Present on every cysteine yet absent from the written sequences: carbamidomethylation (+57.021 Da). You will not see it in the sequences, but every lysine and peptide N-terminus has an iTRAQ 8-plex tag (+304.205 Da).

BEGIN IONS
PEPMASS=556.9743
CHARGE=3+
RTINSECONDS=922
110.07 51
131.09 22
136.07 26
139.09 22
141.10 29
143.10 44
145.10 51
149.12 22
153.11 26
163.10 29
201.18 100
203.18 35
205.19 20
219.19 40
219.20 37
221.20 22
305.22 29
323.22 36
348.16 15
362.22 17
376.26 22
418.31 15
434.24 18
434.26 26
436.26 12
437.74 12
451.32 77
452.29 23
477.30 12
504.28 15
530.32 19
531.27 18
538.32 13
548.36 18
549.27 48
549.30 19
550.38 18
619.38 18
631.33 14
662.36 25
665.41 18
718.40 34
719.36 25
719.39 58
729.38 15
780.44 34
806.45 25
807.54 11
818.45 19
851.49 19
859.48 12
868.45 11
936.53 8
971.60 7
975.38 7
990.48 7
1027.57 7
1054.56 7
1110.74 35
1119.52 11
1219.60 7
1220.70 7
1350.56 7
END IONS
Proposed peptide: EDLGVADDVK (99%)
Formula: C58[13C]14H121N17[15N]2O25
Order not fixed by the main ion series: D2-L3
Peaks accounted for:
434.26 b1
451.32 y1
504.28 y7^2+
531.27 b2-18
550.38 y2
662.36 b3
665.41 y3
719.39 b4
780.44 y4
818.45 b5
851.49 y5

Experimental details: Sample: Arachis hypogaea. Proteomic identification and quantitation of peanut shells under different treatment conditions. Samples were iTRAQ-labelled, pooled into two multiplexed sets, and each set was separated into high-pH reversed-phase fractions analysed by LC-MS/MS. Digestion of the proteins employed trypsin. Source instrument: TripleTOF 5600.